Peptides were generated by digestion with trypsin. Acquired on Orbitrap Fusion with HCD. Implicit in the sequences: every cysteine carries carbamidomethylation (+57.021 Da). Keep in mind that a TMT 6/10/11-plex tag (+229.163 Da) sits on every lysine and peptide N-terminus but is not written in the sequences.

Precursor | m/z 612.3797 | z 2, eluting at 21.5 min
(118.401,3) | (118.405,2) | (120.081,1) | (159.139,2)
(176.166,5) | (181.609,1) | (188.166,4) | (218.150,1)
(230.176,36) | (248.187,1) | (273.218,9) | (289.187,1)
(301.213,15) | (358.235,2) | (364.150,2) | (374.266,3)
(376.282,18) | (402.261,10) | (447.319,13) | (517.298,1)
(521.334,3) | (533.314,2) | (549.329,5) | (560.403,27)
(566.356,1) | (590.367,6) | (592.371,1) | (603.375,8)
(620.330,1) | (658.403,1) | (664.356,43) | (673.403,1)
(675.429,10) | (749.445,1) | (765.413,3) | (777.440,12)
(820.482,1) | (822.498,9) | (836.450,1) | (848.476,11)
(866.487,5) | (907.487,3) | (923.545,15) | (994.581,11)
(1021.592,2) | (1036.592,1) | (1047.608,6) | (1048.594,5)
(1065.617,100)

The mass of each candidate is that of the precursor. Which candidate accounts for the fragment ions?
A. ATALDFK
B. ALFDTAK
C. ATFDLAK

It's C: ATFDLAK.

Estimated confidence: high
Explained peaks: 120.081 [immonium F]; 273.218 [a1]; 301.213 [b1]; 374.266 [a2]; 376.282 [y1]; 402.261 [b2]; 447.319 [y2]; 521.334 [a3]; 549.329 [b3]; 560.403 [y3]; 603.375 [precursor-H2O++]; 658.403 [y4-NH3]; 664.356 [b4]; 675.429 [y4]; 749.445 [a5]; 777.440 [b5]; 820.482 [a6]; 822.498 [y5]; 848.476 [b6]; 923.545 [y6]